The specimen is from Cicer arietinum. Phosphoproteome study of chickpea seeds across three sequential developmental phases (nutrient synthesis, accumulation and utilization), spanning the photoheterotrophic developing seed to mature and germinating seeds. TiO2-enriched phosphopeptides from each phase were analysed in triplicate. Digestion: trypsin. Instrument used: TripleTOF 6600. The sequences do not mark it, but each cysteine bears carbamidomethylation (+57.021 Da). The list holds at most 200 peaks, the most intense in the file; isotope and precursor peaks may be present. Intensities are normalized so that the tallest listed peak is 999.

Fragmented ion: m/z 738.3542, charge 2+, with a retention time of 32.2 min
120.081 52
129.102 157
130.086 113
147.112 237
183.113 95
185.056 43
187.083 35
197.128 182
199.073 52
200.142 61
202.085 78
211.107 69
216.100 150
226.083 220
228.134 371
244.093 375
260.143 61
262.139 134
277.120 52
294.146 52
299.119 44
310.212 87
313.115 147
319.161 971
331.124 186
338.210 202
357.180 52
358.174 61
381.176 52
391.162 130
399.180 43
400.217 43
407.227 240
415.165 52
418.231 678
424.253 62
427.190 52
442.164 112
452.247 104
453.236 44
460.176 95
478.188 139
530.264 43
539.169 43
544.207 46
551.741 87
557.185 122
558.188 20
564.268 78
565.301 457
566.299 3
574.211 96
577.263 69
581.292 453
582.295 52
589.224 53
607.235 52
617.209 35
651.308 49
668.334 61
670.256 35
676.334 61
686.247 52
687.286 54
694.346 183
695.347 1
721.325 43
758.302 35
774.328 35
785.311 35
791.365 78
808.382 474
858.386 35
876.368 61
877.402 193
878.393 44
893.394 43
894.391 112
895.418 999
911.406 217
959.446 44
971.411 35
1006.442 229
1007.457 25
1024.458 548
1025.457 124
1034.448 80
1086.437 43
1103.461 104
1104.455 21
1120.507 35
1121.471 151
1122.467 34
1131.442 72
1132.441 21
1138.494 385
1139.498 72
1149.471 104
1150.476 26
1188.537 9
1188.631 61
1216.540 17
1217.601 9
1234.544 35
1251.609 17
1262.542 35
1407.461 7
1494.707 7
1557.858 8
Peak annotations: 147.112: y1 +K; 262.139: y2 +D; 319.161: y3 +G; 418.231: y4 +V; 565.301: y5 +F; 694.346: y6 +E; 808.382: y7 +N; 895.418: y8 +S; 1024.458: y9 +E; 1138.494: y10 +N; 1251.609: y11 +L; 338.210: b3 +[-17.0265]-QLL; 452.247: b4 +N; 581.292: b5 +E; 668.334: b6 +S; 911.406: b8 +NE; 129.102: y1-H2O; 130.086: y1-NH3; 400.217: y4-H2O; 676.334: y6-H2O; 791.365: y7-NH3; 877.402: y8-H2O; 878.393: y8-NH3; 1006.442: y9-H2O; 1120.507: y10-H2O; 1121.471: y10-NH3; 1234.544: y11-NH3; 564.268: b5-NH3; 651.308: b6-NH3; 893.394: b8-H2O; 894.391: b8-NH3; 197.128: a2; 310.212: a3; 424.253: a4; 202.085: internal SN; 216.100: internal NE-CO; 226.083: internal NE-H2O; 228.134: internal LN; 244.093: internal NE; 277.120: internal EF; 313.115: internal NES-H2O; 331.124: internal NES; 357.180: internal LNE; 391.162: internal NEF; 120.081: imm(F); 566.299: y5 iso1; 582.295: b5 iso1; 695.347: y6 iso1; 1025.457: y9 iso1; 1122.467: y10-NH3 iso1; 1139.498: y10 iso1
Best match: [-17.0265]-QLLNESNEFVGDK - 99%
PTMs: cyclisation to pyroglutamate on the N-terminus; Molecular formula: C64H98N16O24; Intensity explained: 76%; Cleavages seen: 11 of 12; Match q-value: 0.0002; Organism: Cicer arietinum; Order not shown by the fragments: Q1-L2